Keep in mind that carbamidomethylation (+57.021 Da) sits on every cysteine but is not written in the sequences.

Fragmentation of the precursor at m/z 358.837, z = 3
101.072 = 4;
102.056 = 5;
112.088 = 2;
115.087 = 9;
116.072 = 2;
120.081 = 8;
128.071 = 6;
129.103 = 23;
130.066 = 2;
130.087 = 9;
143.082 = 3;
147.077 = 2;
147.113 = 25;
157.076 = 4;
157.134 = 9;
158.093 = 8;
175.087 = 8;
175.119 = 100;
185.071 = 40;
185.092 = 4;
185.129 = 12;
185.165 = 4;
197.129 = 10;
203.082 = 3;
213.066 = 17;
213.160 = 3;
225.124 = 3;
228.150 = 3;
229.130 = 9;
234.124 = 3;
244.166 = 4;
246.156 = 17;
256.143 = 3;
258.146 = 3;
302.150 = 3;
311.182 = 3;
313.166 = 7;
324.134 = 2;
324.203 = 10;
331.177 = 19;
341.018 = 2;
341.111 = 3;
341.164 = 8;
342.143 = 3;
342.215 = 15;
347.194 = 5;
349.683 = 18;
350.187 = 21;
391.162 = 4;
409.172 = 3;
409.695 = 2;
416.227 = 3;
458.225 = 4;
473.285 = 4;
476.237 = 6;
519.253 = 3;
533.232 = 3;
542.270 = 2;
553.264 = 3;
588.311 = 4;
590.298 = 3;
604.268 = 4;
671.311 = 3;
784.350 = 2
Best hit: AANFENHSGK
Conf.: fairly confident
Modified residues: none
Chemical formula: C45H67N15O16
Share of listed intensity explained: 19%
Backbone bonds with an ion: 6 of 9
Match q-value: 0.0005
Taxon: Homo sapiens
Precursor neutral mass: 1073.489 Da
Residues whose order the peaks leave open: N6-H7, S8-G9
Peaks accounted for: imm E 102.056, a2 115.087, imm F 120.081, y1-H2O 129.103, y1-NH3 130.087, b2 143.082, y1 147.113, a3 229.130, y7(2+) 409.695, b5 533.232, y5 542.270, y6 671.311, b7 784.350

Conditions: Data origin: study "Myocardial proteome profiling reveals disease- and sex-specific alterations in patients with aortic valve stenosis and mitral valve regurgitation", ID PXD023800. Sample species: Homo sapiens. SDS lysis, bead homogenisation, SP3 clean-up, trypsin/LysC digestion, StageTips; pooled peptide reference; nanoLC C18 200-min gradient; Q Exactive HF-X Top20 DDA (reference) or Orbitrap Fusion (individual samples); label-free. Conditions of this sample: run type: pooled QC; method: Q Exactive HF-X, label-free data-dependent acquisition, unfractionated. Enzymatic digestion was performed using trypsin. How were the ions fragmented? By HCD.